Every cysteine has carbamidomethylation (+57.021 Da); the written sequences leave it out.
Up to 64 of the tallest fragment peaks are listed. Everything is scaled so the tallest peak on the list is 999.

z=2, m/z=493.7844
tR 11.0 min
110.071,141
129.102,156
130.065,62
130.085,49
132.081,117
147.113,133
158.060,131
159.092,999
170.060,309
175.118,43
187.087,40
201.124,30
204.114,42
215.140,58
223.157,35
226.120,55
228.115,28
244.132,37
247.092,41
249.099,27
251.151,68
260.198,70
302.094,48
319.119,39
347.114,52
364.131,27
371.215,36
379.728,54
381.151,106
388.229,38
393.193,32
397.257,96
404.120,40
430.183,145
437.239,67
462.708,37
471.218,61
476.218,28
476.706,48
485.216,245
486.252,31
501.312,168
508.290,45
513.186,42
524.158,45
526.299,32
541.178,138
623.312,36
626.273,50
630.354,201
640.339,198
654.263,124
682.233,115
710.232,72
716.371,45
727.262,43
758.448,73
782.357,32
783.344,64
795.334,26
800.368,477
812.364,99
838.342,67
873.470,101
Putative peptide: IDKELVNR, probability 90%
Modifications: none
Elemental formula: C42H75N13O14
Monoisotopic mass: 985.5556 Da
Backbone bonds with an ion: 6 of 7
Taxon: Bos taurus
Annotated peaks:
mz,ion
175.12,y1
201.12,a2
371.22,y6-NH3²⁺
379.73,y6²⁺
388.23,y3
437.24,y7²⁺
486.25,b4
501.31,y4
630.35,y5
758.45,y6
873.47,y7
Probably co-isolated: WCNEHLK, 2+, precursor 493.73. Ions: y1 147.11, y2 260.20, b2 347.11, y3 397.26, y4 526.30, y5 640.34, b5 727.26, y6 800.37

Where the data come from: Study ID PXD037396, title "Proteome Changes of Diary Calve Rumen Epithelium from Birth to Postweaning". Origin (species): Bos taurus. The study follows how the rumen epithelium of dairy calves changes in protein make-up from birth to after weaning. Male Holstein calves were sampled at day 0, 30, 60 and 90 of age, five per age. Their rumen epithelium was profiled by label-free shotgun proteomics. Sample conditions: strain: Holstein; material: rumen epithelium. The proteins had been digested by trypsin. The fragmentation method was HCD, and the measurements were made on Q Exactive HF.